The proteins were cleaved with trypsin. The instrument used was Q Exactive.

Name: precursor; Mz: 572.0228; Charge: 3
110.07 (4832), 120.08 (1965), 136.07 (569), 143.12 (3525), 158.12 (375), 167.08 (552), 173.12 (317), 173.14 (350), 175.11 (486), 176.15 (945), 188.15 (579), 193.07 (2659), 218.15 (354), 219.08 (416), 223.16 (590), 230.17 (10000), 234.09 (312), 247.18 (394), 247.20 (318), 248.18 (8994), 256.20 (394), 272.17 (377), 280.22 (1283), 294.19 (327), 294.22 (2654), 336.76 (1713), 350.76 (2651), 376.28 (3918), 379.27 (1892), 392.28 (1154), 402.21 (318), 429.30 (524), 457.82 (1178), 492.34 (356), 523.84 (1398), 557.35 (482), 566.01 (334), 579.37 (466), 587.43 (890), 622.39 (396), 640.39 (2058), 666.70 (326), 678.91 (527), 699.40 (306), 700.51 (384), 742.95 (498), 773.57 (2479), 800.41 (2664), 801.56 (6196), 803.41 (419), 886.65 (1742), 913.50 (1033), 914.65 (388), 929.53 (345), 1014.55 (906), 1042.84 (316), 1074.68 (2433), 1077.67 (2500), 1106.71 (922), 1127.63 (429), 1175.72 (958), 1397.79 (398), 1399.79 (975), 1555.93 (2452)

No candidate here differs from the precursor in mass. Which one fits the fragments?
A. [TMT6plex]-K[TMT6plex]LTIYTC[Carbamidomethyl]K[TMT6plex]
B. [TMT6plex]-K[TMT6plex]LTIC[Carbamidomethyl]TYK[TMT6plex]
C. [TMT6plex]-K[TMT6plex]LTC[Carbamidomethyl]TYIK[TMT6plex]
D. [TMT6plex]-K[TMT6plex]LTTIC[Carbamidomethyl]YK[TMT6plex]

B
How many b and y ions match? 12 for A, 15 for B, 9 for C and 10 for D.

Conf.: firm, 99%
Identified fragments: 376.28: y1; 640.39: y3; 800.41: y4; 913.50: y5; 1014.55: y6; 1127.63: y7; 587.43: b1; 294.22: b1(2+); 700.51: b2; 350.76: b2(2+); 801.56: b3; 914.65: b4; 457.82: b4(2+); 1074.68: b5; 1175.72: b6; 622.39: y3-H2O; 392.28: b3-H2O(2+); 579.37: b6-H2O(2+); 773.57: a3; 886.65: a4; 566.01: precursor-H2O(3+); 230.17: intact tag